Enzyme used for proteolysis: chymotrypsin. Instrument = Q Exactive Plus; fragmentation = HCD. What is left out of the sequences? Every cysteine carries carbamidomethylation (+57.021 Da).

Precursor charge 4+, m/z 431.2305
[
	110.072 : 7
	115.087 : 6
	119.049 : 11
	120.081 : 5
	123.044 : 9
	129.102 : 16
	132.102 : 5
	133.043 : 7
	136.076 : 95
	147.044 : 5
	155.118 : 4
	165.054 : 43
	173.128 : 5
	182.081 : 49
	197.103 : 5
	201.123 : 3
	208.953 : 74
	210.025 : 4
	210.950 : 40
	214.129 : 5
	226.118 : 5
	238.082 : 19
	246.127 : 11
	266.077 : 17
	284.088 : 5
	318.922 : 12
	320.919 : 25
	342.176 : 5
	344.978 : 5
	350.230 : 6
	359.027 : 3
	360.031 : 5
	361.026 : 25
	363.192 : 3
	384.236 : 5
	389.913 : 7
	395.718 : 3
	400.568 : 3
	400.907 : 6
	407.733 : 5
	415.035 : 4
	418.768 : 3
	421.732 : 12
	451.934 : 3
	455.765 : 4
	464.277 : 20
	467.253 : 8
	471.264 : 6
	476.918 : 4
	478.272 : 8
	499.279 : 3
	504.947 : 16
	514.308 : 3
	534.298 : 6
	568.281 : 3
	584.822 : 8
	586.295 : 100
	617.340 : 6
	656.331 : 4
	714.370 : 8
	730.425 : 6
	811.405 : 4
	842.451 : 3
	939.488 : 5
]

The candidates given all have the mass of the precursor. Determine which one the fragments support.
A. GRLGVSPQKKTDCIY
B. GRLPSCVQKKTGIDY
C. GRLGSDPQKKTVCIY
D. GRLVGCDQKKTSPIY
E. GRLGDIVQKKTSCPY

Chosen: C (GRLGSDPQKKTVCIY).

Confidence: 99%
Ions assigned: 133.043 = imm. C(cam), 136.076 = imm. Y, 182.081 = y1, 197.103 = b2-NH3, 214.129 = b2, 342.176 = b7++, 384.236 = b4, 471.264 = b5, 534.298 = b10++, 568.281 = b6-H2O, 584.822 = b11++, 586.295 = b6, 714.370 = b13++, 811.405 = b8, 939.488 = b9